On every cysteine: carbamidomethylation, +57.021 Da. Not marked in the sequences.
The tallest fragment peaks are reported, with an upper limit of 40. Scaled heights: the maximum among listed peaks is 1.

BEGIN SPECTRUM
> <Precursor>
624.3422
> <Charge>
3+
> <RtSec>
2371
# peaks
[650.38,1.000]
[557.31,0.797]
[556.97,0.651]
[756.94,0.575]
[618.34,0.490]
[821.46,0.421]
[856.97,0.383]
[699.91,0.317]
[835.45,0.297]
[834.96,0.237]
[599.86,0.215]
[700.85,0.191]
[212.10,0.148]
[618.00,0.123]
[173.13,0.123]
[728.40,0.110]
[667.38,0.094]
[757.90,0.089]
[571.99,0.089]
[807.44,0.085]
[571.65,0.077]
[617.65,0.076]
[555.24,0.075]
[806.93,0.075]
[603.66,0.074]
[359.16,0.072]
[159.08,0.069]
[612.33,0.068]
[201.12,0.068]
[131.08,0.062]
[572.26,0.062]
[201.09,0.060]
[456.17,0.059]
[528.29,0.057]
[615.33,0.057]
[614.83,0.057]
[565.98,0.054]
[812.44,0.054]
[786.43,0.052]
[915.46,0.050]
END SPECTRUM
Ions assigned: {"y(10) 2+": 599.86, "y(11) 2+": 650.38, "y(12) 2+": 699.91, "y(13) 2+": 756.94, "y(14) 2+": 821.46, "y(15) 2+": 856.97, "y(15) 3+": 571.65, "b(2)": 159.08, "b(4)": 359.16, "b(6)": 572.26, "b(3)-H2O": 212.10, "b(5)-NH3": 456.17, "b(6)-NH3": 555.24, "a(2)": 131.08, "precursor-H2O 3+": 618.34, "int. VT-CO": 173.13, "int. AE": 201.09, "int. VT": 201.12, "y(15) 3+ isotope": 571.99}
Interpretation: GTAENVTGLNTILHFRK (confidence 0.90)
PTMs: none
Calculated mass: 1870.0061 Da
Cleavages seen: 6 of 16
Observed mass: 1870.005 Da

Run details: The sample: run type: standard. These are HCD spectra. Sample: chemically synthesised peptides.